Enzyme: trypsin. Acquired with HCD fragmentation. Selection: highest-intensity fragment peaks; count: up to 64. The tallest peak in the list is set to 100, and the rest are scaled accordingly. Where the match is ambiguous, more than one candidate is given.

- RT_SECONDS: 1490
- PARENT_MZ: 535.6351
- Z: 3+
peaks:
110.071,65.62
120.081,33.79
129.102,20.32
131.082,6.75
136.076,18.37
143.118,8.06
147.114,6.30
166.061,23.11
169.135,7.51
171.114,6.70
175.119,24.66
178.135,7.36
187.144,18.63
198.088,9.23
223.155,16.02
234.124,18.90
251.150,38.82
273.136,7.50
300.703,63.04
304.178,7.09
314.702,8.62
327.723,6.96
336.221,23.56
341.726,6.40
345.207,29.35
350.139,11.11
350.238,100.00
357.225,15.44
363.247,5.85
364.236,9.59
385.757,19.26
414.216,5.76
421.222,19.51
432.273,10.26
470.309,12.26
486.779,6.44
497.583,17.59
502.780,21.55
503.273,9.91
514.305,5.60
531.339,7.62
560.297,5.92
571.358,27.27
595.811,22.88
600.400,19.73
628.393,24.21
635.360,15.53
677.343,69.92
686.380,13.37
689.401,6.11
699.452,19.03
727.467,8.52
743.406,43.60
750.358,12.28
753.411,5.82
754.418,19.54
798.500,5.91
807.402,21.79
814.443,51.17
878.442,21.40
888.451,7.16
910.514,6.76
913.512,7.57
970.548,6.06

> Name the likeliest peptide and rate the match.
FRKPVVAGDTLVM[+15.9949]R [very high]

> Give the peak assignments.
| m/z | ion |
|---|---|
| 175.119 | y1 +R |
| 421.222 | y3 +VM[+15.9949] |
| 635.360 | y5 +TL |
| 807.402 | y7 +GD |
| 878.442 | y8 +A |
| 304.178 | b2 +FR |
| 432.273 | b3 +K |
| 628.393 | b5 +PV |
| 314.702 | b5++ |
| 727.467 | b6 +V |
| 364.236 | b6++ |
| 798.500 | b7 +A |
| 970.548 | b9 +GD |
| 357.225 | y3-CH4SO |
| 470.309 | y4-CH4SO |
| 571.358 | y5-CH4SO |
| 686.380 | y6-CH4SO |
| 743.406 | y7-CH4SO |
| 814.443 | y8-CH4SO |
| 913.512 | y9-CH4SO |
| 600.400 | a5 |
| 514.305 | prec-CH4SO+++ |
| 120.081 | F immonium |

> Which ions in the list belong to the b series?
b2, b3, b5, b6, b7 and b9.